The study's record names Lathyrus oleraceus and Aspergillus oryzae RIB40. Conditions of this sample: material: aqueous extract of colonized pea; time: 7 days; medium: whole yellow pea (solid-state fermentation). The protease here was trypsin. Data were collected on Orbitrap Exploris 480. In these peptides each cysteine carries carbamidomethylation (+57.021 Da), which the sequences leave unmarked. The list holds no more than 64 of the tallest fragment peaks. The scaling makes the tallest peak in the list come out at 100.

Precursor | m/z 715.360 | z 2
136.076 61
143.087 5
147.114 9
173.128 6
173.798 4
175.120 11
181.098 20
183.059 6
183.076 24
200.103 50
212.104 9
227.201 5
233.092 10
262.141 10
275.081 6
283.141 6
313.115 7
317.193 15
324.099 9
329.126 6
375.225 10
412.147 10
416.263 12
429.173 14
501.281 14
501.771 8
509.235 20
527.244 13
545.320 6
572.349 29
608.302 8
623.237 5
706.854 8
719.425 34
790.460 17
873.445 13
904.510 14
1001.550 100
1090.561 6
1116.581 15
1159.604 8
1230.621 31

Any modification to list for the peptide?
No, none to report.

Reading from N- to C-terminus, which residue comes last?
That is arginine (R).

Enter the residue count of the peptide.
14 residues in total.

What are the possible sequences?
- AQNDPNAFGVVAAR (99%)

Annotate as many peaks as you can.
ion	m/z
y10	1001.550
b2	200.103
y7	719.425
y12	1230.621
y6	572.349
b2-NH3	183.076
y8	790.460
y11	1116.581
y3	317.193
y9	904.510
y10++	501.281
b4	429.173
y4	416.263
y1	175.120
b4-NH3	412.147
internal PN	212.104
p-NH3++	706.854
internal PNA	283.141
b6-NH3	623.237